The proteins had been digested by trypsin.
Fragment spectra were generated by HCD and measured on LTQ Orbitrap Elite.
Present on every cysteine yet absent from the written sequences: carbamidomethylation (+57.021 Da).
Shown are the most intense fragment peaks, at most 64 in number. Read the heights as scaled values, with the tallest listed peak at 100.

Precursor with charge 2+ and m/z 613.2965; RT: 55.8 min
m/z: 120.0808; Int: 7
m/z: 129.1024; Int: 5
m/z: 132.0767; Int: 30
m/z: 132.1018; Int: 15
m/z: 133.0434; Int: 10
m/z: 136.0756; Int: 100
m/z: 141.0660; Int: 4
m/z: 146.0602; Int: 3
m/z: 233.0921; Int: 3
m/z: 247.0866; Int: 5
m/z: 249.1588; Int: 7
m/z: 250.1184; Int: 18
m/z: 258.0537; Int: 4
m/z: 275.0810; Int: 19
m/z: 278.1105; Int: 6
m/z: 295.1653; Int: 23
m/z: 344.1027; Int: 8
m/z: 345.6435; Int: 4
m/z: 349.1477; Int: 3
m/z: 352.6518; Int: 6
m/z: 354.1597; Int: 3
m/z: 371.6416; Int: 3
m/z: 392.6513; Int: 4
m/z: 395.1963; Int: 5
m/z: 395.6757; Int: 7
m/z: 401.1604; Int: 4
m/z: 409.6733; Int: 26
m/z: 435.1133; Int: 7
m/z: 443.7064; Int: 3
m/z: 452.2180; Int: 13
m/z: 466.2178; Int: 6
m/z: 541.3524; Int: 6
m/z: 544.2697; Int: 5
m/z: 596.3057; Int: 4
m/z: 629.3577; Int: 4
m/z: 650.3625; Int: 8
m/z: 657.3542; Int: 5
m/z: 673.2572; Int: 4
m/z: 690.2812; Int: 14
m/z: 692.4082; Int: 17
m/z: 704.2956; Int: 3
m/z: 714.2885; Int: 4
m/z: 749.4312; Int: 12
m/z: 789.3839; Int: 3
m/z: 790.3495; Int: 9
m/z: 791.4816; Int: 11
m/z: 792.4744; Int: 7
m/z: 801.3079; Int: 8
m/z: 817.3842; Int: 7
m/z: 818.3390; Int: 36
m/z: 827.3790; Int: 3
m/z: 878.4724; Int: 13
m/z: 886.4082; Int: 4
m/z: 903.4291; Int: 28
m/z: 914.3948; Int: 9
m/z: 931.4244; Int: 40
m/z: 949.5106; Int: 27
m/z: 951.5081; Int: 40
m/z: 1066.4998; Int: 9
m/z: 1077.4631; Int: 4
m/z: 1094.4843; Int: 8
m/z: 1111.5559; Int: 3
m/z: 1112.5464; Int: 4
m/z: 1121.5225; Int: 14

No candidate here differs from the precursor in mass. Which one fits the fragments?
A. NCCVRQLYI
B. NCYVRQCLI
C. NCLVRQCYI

A, i.e. NCCVRQLYI.

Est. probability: 99%
Peaks accounted for: 132.10: y1 +I | 295.17: y2 +Y | 692.41: y5 +RQL | 791.48: y6 +V | 951.51: y7 +C | 275.08: b2 +NC | 435.11: b3 +C | 690.28: b5 +VR | 345.64: b5²⁺ | 818.34: b6 +Q | 409.67: b6²⁺ | 931.42: b7 +L | 466.22: b7²⁺ | 1094.48: b8 +Y | 258.05: b2-NH3 | 673.26: b5-NH3 | 801.31: b6-NH3 | 401.16: b6-NH3²⁺ | 914.39: b7-NH3 | 1077.46: b8-NH3 | 247.09: a2 | 790.35: a6 | 903.43: a7 | 544.27: internal CVRQ | 133.04: imm. C(cam) | 136.08: imm. Y